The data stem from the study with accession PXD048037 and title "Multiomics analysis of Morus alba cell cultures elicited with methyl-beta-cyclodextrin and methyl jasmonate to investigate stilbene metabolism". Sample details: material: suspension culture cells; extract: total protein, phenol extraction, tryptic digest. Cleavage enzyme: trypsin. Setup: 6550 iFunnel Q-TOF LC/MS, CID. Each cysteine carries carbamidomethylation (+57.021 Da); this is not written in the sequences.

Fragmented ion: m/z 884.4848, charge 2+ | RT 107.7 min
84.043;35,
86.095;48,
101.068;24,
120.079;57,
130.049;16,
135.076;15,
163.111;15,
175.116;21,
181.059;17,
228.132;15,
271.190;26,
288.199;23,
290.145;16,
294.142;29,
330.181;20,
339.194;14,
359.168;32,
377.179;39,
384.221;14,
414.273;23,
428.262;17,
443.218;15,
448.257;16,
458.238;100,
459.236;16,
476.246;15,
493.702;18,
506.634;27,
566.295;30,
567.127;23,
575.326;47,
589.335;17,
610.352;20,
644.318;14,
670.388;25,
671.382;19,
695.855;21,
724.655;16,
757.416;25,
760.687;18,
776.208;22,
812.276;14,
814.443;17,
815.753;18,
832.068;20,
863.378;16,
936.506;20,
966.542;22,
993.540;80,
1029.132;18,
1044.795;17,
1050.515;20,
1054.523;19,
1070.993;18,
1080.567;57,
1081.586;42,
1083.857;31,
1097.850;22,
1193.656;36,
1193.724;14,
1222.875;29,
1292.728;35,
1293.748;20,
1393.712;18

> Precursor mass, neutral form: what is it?
1766.955 Da, obtained as 2 × (m/z − 1.00728).

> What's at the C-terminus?
R (arginine).

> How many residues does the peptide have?
17 amino acid residues.

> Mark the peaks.
y1	175.12
y2	288.20
y4	566.30
y8	936.51
y9	993.54
y10	1080.57
y11	1193.66
y12	1292.73
b4	377.18
b5	476.25
b6	575.33
b4-H2O	359.17
b5-H2O	458.24
b7-H2O	670.39
b8-H2O	757.42
b9-H2O	814.44
a5	448.26
immonium L/I	86.10
immonium F	120.08

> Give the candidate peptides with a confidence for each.
GAFTVVLSGGSLIDYLR (near certain)

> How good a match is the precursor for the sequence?
From the calculated m/z, 884.4856, an error of -0.9 ppm follows.

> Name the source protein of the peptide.
Probable 6-phosphogluconolactonase (L484_001657, W9QUG6, Morus notabilis), residues 108 to 124.

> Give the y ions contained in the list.
y1, y2, y4, y8, y9, y10, y11 and y12.

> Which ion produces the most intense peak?
At m/z 458.238: b5-H2O, corresponding to the first 5 residues (GAFTV), charge 1+ after loss of water.